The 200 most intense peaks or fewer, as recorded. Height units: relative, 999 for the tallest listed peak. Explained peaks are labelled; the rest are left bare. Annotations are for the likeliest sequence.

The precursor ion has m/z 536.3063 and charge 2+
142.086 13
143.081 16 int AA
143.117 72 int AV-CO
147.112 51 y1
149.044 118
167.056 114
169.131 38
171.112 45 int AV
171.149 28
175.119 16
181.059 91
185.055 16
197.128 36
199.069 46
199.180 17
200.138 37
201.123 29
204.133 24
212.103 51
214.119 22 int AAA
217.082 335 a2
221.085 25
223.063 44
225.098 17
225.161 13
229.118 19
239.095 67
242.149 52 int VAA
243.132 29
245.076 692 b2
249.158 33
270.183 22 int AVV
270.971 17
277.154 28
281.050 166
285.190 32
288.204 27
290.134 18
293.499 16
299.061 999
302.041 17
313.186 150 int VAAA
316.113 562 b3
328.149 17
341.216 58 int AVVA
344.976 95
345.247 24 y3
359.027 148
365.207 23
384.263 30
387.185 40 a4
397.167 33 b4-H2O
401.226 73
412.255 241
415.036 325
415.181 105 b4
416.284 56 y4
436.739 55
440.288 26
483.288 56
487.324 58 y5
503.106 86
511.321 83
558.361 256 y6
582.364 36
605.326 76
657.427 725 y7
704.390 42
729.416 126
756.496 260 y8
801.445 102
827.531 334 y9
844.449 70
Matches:
* DEAVVAAAVVK | almost certain
Modified residues: none
Chemical formula: C47H82N12O16
Monoisotopic mass: 1070.5972 Da
Precursor error: +0.8 ppm
Intensity explained: 50%
Bond coverage: 8 of 10
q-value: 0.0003
Observed mass: 1070.598 Da

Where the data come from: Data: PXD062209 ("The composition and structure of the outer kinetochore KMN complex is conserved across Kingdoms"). The material is from Arabidopsis thaliana. Experimental condition: material: cell suspension culture; extract: GSrhino affinity purification, on-bead digest. The enzyme used for digestion was trypsin. These spectra were measured on Q Exactive.